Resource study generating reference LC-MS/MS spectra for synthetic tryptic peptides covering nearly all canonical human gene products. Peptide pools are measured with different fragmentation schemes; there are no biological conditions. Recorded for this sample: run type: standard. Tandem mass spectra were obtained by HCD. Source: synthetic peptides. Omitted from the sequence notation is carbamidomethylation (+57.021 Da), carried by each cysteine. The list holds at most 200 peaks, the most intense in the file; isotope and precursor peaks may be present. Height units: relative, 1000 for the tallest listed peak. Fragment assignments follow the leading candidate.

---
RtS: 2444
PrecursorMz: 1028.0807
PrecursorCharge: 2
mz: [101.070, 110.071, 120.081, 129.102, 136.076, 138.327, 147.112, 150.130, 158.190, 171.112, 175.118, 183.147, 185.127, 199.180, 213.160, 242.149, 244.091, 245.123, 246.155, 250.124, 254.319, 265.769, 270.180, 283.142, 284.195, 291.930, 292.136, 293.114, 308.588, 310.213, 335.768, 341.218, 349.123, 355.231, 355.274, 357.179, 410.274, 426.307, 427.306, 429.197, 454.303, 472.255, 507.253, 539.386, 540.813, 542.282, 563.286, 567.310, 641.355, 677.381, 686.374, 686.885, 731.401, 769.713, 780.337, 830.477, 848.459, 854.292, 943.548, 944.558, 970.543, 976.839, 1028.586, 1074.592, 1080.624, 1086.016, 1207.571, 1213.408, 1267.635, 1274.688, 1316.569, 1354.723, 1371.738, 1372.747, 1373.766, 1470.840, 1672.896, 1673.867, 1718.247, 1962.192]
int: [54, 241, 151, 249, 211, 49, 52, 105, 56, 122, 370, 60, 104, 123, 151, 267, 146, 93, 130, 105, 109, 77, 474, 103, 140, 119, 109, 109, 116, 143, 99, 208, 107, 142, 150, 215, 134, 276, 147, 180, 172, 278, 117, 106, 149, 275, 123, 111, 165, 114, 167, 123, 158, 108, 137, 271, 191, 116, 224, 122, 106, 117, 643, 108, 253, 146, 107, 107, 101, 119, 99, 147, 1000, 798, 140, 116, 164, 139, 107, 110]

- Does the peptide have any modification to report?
  No modifications to list.

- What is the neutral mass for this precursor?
  The calculation (m/z − 1.00728) × 2 returns 2054.147 Da.

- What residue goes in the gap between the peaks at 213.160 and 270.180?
  The observed gap, 57.020, agrees with the residue mass of glycine (G), 57.021.

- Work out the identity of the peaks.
  y(1) +R 175.118
y(6) 731.401
y(7) +V 830.477
y(8) +I 943.548
y(9) +H 1080.624
y(9)++ 540.813
y(11) +GH 1274.688
y(12) +P 1371.738
y(12)++ 686.374
y(13) +V 1470.840
y(15) +AM 1672.896
b(2) +VL 213.160
b(3) +G 270.180
b(5) +LA 454.303
y(12)-NH3 1354.723
y(12)-H2O++ 677.381
a(5) 426.307
int GLA 242.149
int LGL 284.195
int LGLA 355.231
int PGHH 429.197
int PGHHI 542.282
int PGHHIV 641.355
imm(Q) 101.070
imm(H) 110.071
y(8) isotope 944.558
y(12) isotope 1372.747

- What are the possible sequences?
  VLGLAMVPGHHIVSIEVQR, almost certain

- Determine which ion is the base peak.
  m/z 1371.738 corresponds to y(12), i.e. the last 12 residues (PGHHIVSIEVQR), charge 1+.